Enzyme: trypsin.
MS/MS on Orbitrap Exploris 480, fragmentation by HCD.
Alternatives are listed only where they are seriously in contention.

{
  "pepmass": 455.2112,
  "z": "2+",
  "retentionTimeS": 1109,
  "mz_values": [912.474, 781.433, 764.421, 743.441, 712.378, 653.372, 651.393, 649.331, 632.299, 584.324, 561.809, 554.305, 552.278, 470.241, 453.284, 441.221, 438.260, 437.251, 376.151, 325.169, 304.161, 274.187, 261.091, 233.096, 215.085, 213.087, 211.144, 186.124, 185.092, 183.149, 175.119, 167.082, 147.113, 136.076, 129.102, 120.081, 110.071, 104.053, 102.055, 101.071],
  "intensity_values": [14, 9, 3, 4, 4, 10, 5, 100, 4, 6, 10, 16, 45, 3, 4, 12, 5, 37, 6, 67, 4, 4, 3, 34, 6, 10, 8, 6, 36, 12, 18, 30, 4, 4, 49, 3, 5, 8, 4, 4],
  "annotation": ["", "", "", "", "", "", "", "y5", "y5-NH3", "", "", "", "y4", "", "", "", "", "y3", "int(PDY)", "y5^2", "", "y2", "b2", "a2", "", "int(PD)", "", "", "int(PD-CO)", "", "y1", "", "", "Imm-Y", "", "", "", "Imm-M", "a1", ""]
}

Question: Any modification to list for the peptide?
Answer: No reportable modification.

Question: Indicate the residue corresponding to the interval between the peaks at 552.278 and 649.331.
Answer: The spacing of 97.053 matches proline (P), whose residue mass is 97.053.

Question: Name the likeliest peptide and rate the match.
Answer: EMPDYVR
Probability correct: 99%
Probably mixed in: GGKPLMQVLHER, charge 3, m/z 455.59; its peaks: y2 304.161, y3 441.221, b5 453.284, y4 554.305, b6 584.324, y5 653.372, b7 712.378, y6 781.433, y7 912.474